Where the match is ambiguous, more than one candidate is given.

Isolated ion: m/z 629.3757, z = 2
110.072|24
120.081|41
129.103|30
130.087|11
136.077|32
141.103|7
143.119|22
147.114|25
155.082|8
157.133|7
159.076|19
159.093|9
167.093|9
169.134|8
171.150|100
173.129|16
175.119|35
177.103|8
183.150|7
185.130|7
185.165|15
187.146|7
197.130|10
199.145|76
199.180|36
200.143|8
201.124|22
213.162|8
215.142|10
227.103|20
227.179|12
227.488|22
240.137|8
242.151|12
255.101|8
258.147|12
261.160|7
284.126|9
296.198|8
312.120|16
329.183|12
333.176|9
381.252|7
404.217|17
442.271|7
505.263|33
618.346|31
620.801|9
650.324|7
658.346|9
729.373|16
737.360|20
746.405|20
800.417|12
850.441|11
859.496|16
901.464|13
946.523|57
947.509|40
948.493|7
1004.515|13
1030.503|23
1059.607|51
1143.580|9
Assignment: VVISLQLTAE[Carbamidomethyl]K
Match probability: 90%
Not ruled out: none
PTMs: carbamidomethylation on E10
Calculated mass: 1256.7340 Da
Precursor mass error: +2.3 ppm
Bond coverage: 9 of 10
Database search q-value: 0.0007
Source protein: Peroxiredoxin-6 (PRDX6, P30041)
Location: 163-173
Species: Homo sapiens
Neutral mass: 1256.737 Da
Order not shown by the fragments: none
Identified fragments: 129.103 y1-H2O; 130.087 y1-NH3; 147.114 y1; 171.150 a2; 199.145 b2; 329.183 internal-SLQ; 333.176 y2; 381.252 b4-H2O; 404.217 y3; 442.271 internal-ISLQ; 505.263 y4; 618.346 y5; 729.373 y6-NH3; 746.405 y6; 859.496 y7; 946.523 y8; 1059.607 y9

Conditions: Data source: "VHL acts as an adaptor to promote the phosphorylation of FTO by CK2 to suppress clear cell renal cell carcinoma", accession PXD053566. Material from Homo sapiens was analysed. The proteins underwent trypsin digestion. Data were collected with HCD fragmentation on Q Exactive HF.